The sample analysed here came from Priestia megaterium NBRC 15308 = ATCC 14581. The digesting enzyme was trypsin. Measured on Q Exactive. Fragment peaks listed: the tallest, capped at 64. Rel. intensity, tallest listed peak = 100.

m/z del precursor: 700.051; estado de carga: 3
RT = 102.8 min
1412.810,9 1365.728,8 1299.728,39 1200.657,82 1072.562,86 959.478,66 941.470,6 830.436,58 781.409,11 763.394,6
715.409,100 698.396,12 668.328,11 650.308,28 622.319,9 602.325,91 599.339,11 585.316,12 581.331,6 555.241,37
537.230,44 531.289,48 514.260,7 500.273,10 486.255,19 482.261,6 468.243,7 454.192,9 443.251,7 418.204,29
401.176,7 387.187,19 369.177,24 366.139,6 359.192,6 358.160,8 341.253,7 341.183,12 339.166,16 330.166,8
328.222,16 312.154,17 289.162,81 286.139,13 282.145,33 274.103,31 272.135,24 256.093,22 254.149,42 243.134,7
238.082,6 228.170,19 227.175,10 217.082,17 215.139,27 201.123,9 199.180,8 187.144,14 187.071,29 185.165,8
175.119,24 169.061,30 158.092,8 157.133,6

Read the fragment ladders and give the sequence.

Precursor record: m/z 700.051 | charge 3+ | neutral mass 2097.131 Da.

y ions in order from the C-terminus, measured from water plus a proton (19.018):
y1 175.119: +156.101 = R
y2 289.162: +114.043 = N
y3 418.204: +129.042 = E
y4 531.289: +113.085 = L/I
y5 602.325: +71.036 = A
y6 715.409: +113.084 = L/I
y7 830.436: +115.027 = D
y8 959.478: +129.042 = E
y9 1072.562: +113.084 = L/I
y10 1200.657: +128.095 = K
y11 1299.728: +99.071 = V
y12 1412.810: +113.082 = L/I
Subtracting the last y ion from MH+: 685.33 = a gap, left open

These steps get as far as [gap 685.33]LVKLEDLALENR, leaving the gaps open. Any L could be I.

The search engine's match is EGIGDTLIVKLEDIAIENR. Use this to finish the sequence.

The gap of 685.33 is EGIGDTL, calculated 685.328.
Whole peptide: calculated 2097.132 Da, measured 2097.131.

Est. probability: 99%
Fragment assignments: 158.092 y1-17; 169.061 b2-18; 175.119 y1; 187.071 b2; 187.144 internal TL-28; 199.180 internal LI-28; 215.139 internal TL; 217.082 internal DT; 227.175 internal LI; 228.170 internal VK; 243.134 internal LE; 256.093 internal GDT-18; 272.135 y2-17; 274.103 internal GDT; 282.145 b3-18; 286.139 internal IGD; 289.162 y2; 312.154 internal DTL-18; 328.222 internal TLI; 330.166 internal DTL; 339.166 b4-18; 341.253 internal IVK; 358.160 internal LED; 387.187 internal IGDT; 401.176 y3-17; 418.204 y3; 443.251 internal DTLI; 454.192 b5-18; 486.255 internal KLED; 514.260 y4-17; 531.289 y4; 555.241 b6-18; 602.325 y5; 668.328 b7-18; 715.409 y6; 781.409 b8-18; 830.436 y7; 941.470 y8-18; 959.478 y8; 1072.562 y9; 1200.657 y10; 1299.728 y11; 1365.728 b13-18; 1412.810 y12